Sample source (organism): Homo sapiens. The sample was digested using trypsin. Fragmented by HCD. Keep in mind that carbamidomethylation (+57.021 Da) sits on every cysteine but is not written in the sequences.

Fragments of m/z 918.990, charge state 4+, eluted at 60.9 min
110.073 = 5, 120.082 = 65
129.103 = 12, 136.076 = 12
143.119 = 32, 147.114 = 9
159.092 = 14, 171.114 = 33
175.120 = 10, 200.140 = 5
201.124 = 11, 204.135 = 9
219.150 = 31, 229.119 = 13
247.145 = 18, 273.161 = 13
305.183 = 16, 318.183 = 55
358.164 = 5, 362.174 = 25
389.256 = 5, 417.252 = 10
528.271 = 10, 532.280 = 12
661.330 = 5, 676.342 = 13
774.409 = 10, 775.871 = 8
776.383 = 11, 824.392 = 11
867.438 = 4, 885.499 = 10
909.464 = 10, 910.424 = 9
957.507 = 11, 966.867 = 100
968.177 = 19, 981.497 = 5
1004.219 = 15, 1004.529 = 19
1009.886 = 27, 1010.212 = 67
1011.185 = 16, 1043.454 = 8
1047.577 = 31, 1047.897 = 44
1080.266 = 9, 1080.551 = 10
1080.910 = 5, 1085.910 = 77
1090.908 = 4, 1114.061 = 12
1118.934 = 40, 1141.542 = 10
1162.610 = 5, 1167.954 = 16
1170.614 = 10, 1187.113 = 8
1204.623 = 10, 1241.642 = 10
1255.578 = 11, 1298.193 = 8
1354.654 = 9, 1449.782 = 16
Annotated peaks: {"110.073": "imm H", "120.082": "imm F", "129.103": "y1-H2O", "136.076": "imm Y", "143.119": "a2", "147.114": "y1", "171.114": "b2", "201.124": "y4-NH3++", "204.135": "y2", "219.150": "internal VF-CO", "229.119": "internal DL", "247.145": "internal VF", "305.183": "y3", "318.183": "b3", "358.164": "internal DLE", "362.174": "internal FVD", "389.256": "a4", "417.252": "b4", "532.280": "b5", "774.409": "b7", "966.867": "y25+++", "1047.577": "y27+++", "1085.910": "y28+++", "1118.934": "y29+++", "1167.954": "y30+++", "1187.113": "b21-NH3++", "1449.782": "y25++"}
Best hit: AVFVDLEPTVIDEVRTGTYRQLFHPEQLITGK via the M+1 peak - 55%; or AVFVDLEPTVIDEVRTGTYRQ[Deamidated]LFHPEQLITGK - 20%; or AVFVDLEPTVIDEVRTGTYRQLFHPEQ[Deamidated]LITGK - 15%